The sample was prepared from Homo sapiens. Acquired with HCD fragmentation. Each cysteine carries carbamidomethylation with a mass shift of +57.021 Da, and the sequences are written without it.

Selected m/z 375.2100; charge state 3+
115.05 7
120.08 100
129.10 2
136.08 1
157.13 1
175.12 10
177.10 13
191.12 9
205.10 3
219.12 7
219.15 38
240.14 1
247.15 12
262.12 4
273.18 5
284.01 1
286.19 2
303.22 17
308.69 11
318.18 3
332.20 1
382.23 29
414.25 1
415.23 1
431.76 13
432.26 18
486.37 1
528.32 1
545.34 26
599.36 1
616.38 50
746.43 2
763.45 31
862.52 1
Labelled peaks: y1 +R at 175.12 | y2 +K at 303.22 | y3 +E at 432.26 | y4 +L at 545.34 | y4++ at 273.18 | y5 +A at 616.38 | y5++ at 308.69 | y6 +F at 763.45 | y6++ at 382.23 | y7 +V at 862.52 | y7++ at 431.76 | b2 +GG at 115.05 | b3 +F at 262.12 | y2-NH3 at 286.19 | y3-H2O at 414.25 | y3-NH3 at 415.23 | y4-NH3 at 528.32 | y5-NH3 at 599.36 | y6-NH3 at 746.43 | internal GF-CO at 177.10 | internal GF at 205.10 | internal FV-CO at 219.15 | internal FV at 247.15 | internal VFA at 318.18 | internal FAL at 332.20 | Imm-F at 120.08
Peptide: GGFVFALEKR
Match confidence: 90%
Molecular formula: C53H82N14O13 | Theoretical neutral mass: 1122.6186 Da | Protein match: Betaine--homocysteine S-methyltransferase 1 (BHMT, Q93088) | Species: Homo sapiens | Measured neutral mass: 1122.608 Da | Residues the ladder does not order: none